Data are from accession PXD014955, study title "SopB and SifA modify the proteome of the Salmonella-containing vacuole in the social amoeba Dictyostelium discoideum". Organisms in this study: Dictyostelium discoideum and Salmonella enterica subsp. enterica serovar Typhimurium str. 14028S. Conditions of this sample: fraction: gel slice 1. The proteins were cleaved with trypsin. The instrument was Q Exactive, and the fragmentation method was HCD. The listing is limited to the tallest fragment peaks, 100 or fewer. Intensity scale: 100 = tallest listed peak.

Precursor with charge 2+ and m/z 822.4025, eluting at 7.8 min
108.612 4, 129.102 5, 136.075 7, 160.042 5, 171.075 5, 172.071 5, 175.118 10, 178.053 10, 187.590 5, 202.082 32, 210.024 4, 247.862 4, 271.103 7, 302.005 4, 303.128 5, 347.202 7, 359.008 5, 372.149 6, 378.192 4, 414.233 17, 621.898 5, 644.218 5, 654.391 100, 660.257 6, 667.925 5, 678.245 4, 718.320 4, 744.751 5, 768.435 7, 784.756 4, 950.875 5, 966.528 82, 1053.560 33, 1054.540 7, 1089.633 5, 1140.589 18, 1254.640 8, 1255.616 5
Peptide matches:
1. NSSTNSSPTNPPLTAR, 0.99
Theoretical neutral mass: 1642.7911 Da
Share of listed intensity explained: 70%
Bonds covered: 9 of 15
Protein's organism: Dictyostelium discoideum
Precursor neutral mass: 1642.790 Da
Assignments: y1 175.118, b2 202.082, b3-H2O 271.103, internal STN 303.128, y3 347.202, b4-H2O 372.149, y6 654.391, b7-H2O 660.257, y7 768.435, y9 966.528, y10 1053.560, y11 1140.589, y12 1254.640